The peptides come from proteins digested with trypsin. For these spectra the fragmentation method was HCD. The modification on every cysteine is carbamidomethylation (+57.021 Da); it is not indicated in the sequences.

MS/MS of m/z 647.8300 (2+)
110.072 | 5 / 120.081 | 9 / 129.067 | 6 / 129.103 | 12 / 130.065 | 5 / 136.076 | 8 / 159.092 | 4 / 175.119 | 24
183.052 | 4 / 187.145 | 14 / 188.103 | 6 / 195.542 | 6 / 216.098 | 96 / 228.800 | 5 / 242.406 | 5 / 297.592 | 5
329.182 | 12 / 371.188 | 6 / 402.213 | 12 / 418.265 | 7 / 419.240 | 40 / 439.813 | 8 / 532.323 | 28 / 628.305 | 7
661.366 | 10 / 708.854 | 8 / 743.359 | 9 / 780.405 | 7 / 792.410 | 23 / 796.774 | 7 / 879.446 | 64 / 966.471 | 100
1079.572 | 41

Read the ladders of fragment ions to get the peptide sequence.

Charge 2+ and m/z 647.8300 put the neutral mass of the precursor at 1293.645 Da.

y ladder, starting at 19.018 for water plus a proton, read from the C-terminus:
y1 175.119: +156.101 = R
y3 419.240: +244.121 = a gap that fits F + P, or L/I + M (order open)
y4 532.323: +113.083 = L/I
y5 661.366: +129.043 = E
y6 792.410: +131.044 = M
y7 879.446: +87.036 = S
y8 966.471: +87.025 = S
What remains between the final y ion and the whole peptide (MH+)? 328.18 = a gap of unknown composition

With a proton (1.007) as the starting point, the b ladder from the N-terminus reads:
b2 216.098: +215.091 = a gap that fits N + T, or Q + S (order open)
b3 329.182: +113.084 = L/I

Together the steps give <gap 215.091>LSSMEL<gap 244.121>R, with each open stretch written as its mass. I and L are not distinguished.

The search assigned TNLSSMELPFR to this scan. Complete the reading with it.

Gap 215.091 -> TN (215.091)
Gap 244.121 -> PF (244.121)
Calculated mass 1293.639 Da; observed 1293.645 Da.

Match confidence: 0.99
Fragment ions:
120.081: imm F
175.119: y1
188.103: a2
216.098: b2
329.182: b3
402.213: y3-NH3
419.240: y3
532.323: y4
661.366: y5
792.410: y6
879.446: y7
966.471: y8